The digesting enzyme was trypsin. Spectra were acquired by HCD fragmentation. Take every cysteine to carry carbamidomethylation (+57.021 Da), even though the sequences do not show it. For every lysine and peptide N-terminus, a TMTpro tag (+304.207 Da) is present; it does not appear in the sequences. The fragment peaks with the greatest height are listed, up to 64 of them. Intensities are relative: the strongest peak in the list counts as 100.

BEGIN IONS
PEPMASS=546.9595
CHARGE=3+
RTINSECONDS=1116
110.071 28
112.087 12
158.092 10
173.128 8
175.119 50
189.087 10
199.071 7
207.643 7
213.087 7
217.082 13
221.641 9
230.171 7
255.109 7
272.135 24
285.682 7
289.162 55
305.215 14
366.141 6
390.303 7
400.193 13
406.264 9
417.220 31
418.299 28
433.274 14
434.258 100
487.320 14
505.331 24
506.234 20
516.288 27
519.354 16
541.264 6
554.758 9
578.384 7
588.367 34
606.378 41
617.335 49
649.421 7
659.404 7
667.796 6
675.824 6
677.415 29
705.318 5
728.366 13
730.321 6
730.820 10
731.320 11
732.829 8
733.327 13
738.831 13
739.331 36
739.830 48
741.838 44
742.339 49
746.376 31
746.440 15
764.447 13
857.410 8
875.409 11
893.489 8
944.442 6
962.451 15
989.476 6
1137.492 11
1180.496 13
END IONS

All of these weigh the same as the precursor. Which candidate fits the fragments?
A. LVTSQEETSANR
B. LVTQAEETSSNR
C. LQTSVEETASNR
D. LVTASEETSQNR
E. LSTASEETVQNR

E (LSTASEETVQNR). The b and y ion matches total 3 for A, 3 for B, 3 for C, 4 for D and 13 for E.

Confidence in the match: 99%
Ions assigned: 175.119 [y1] | 289.162 [y2] | 417.220 [y3] | 516.288 [y4] | 617.335 [y5] | 746.376 [y6] | 962.451 [y8] | 418.299 [b1] | 505.331 [b2] | 606.378 [b3] | 677.415 [b4] | 764.447 [b5] | 893.489 [b6] | 158.092 [y1-NH3] | 272.135 [y2-NH3] | 400.193 [y3-NH3] | 728.366 [y6-H2O] | 857.410 [y7-H2O] | 944.442 [y8-H2O] | 487.320 [b2-H2O] | 588.367 [b3-H2O] | 659.404 [b4-H2O] | 746.440 [b5-H2O] | 390.303 [a1] | 578.384 [a3] | 649.421 [a4] | 189.087 [internal-ST] | 199.071 [internal-SE-H2O] | 217.082 [internal-SE] | 112.087 [imm(R-NH3)] | 305.215 [tag ion]